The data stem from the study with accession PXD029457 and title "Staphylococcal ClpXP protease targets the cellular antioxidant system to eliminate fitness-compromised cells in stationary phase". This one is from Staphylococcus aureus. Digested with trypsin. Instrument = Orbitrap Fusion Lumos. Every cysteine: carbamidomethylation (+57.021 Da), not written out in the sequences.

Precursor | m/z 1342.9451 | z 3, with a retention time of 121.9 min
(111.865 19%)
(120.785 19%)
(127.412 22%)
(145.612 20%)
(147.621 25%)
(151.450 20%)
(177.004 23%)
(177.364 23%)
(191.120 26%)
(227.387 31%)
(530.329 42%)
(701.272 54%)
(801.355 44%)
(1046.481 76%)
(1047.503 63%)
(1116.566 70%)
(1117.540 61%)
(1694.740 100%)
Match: DRGDQEVFVAELQEMQETQVDNDAYDDNEIEIIR
Confidence: tentative
Measured neutral mass: 4025.813 Da
Peak assignments:
(111.865 19%) ?
(120.785 19%) ?
(127.412 22%) ?
(145.612 20%) ?
(147.621 25%) ?
(151.450 20%) ?
(177.004 23%) ?
(177.364 23%) ?
(191.120 26%) ?
(227.387 31%) ?
(530.329 42%) y4
(701.272 54%) b6
(801.355 44%) ?
(1046.481 76%) b9
(1047.503 63%) ?
(1116.566 70%) y9
(1117.540 61%) b10
(1694.740 100%) y14